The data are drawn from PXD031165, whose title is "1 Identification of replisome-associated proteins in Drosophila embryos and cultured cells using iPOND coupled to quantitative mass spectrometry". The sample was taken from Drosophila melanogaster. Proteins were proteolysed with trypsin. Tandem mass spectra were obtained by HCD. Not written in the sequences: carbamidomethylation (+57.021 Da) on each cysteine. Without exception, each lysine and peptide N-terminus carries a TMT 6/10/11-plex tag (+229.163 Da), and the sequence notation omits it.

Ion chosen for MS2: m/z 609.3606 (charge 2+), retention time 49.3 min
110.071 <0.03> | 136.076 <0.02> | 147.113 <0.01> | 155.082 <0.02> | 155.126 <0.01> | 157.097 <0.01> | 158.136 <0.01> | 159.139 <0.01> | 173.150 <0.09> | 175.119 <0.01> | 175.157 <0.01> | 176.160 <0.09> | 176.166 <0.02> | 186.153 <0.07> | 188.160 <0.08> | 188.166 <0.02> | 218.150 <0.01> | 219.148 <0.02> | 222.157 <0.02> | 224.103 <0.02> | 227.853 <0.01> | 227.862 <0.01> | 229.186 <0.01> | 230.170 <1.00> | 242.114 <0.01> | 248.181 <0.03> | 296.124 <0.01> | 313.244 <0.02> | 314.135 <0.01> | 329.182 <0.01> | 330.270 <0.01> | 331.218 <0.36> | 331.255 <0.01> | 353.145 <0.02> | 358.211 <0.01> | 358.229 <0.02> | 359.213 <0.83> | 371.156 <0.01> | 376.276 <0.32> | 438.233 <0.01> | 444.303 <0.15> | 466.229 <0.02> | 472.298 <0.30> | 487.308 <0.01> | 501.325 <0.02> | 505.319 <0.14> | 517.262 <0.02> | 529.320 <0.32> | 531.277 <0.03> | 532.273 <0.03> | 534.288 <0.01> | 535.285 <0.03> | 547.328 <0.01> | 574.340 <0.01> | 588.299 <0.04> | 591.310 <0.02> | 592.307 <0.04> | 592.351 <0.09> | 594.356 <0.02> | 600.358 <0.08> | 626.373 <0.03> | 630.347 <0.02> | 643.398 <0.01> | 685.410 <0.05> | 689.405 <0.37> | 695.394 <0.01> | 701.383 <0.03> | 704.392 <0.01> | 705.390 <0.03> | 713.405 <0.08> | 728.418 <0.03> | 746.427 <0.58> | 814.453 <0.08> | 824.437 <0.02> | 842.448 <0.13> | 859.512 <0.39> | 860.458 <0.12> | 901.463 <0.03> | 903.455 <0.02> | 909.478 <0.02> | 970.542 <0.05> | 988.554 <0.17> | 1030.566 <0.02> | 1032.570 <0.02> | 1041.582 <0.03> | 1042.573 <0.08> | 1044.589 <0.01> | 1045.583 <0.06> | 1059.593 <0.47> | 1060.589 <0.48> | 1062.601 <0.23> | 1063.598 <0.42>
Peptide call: ELGPSEK, 99%
PTMs: only the fixed ones | Monoisotopic mass: 1216.7069 Da | Precursor mass error: -0.2 ppm | Share of listed intensity explained: 62% | Backbone bonds with an ion: 6 of 6 | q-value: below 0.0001 | Species: Drosophila melanogaster
Assigned peaks:
* 376.276 = y1
* 505.319 = y2
* 592.351 = y3
* 689.405 = y4
* 746.427 = y5
* 859.512 = y6
* 359.213 = b1
* 472.298 = b2
* 529.320 = b3
* 626.373 = b4
* 713.405 = b5
* 842.448 = b6
* 487.308 = y2-18
* 574.340 = y3-18
* 728.418 = y5-18
* 695.394 = b5-18
* 824.437 = b6-18
* 331.218 = a1
* 444.303 = a2
* 501.325 = a3
* 685.410 = a5
* 814.453 = a6
* 600.358 = parent-18^2
* 155.082 = internal GP
* 224.103 = internal GPS-18
* 242.114 = internal GPS
* 296.124 = internal PSE-18
* 314.135 = internal PSE
* 371.156 = internal GPSE
* 230.170 = whole tag